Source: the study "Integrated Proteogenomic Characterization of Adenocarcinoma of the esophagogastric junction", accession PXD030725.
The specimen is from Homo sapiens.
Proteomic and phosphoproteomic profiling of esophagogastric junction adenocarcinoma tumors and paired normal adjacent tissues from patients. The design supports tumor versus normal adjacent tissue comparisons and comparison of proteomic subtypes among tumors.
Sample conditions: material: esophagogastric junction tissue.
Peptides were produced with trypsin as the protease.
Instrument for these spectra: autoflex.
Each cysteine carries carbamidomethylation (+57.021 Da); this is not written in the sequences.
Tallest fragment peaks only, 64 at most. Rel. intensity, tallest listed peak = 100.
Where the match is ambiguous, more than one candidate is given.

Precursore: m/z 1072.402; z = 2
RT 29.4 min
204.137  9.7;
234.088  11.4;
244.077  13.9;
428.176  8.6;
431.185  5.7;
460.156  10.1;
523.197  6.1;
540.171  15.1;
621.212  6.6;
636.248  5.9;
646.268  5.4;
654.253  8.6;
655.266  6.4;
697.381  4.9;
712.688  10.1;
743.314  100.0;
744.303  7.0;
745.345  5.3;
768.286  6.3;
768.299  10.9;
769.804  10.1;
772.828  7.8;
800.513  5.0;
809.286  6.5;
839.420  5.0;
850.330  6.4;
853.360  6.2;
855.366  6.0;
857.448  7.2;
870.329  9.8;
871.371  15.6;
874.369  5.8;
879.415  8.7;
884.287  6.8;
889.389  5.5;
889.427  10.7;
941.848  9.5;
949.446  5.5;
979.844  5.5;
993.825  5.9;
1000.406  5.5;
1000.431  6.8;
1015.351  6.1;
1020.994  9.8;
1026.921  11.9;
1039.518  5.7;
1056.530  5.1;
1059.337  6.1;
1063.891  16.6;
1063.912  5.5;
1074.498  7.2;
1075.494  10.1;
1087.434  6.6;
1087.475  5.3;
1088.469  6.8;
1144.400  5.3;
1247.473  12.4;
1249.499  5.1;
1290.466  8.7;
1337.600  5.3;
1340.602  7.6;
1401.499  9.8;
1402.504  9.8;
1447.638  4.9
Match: TCYDIDECSEQPSVCGSH 0.99
Elemental formula: C84H126N24O36S3
Intensity explained: 44%
Backbone bonds with an ion: 10 of 17
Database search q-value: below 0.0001
Protein's organism: Homo sapiens
Order taken from the database: T1-C2, Y3-D4, I5-D6, S13-V14, C15-H18
Marked peaks: y4 (460.156) | y6 +SV (646.268) | y7 +P (743.314) | y8 +Q (871.371) | y9 +E (1000.406) | y10 +S (1087.434) | y11 +C (1247.473) | y16++ (941.848) | b4 (540.171) | b6 +ID (768.286) | b9 +ECS (1144.400) | b11 +EQ (1401.499) | y8-H2O (853.360) | b2-H2O (244.077) | a2 (234.088) | parent-NH3++ (1063.891) | b11 M+1 (1402.504)